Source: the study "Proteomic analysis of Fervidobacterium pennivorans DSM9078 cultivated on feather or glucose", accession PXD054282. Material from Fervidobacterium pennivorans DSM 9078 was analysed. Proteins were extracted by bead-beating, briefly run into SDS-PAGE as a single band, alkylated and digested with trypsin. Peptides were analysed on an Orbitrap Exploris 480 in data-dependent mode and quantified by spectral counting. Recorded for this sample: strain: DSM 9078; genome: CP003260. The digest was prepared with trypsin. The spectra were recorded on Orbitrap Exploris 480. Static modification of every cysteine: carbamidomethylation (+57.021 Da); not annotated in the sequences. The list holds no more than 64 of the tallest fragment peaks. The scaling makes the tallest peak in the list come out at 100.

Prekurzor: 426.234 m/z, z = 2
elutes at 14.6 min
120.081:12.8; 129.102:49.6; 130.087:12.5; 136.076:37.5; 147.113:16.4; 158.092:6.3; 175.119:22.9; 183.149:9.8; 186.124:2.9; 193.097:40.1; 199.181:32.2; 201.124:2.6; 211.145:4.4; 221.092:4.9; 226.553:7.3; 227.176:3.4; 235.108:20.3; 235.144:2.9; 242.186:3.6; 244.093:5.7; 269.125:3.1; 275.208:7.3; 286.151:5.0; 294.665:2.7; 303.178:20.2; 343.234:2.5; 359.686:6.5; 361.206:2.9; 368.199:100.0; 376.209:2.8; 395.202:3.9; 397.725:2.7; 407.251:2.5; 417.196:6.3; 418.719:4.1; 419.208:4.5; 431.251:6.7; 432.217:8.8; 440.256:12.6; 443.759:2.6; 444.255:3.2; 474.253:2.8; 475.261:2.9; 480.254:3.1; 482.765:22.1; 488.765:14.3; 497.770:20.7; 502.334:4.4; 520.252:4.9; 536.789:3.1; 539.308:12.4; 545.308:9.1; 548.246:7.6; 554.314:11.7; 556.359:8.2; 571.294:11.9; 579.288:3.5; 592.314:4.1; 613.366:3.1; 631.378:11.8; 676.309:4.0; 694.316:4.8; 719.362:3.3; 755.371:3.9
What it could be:
* GYENIKK, probable
Formula: C38H62N10O12; Calculated mass: 850.4549 Da; Backbone bonds with an ion: 5 of 6; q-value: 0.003; Taxon: Fervidobacterium pennivorans; Order taken from the database: N4-I5
Explained peaks: 129.10 = y1-18; 193.10 = a2; 136.08 = immonium Y; 147.11 = y1; 130.09 = y1-17; 631.38 = y5; 275.21 = y2; 221.09 = b2; 502.33 = y4; 613.37 = y5-18; 397.73 = y6^2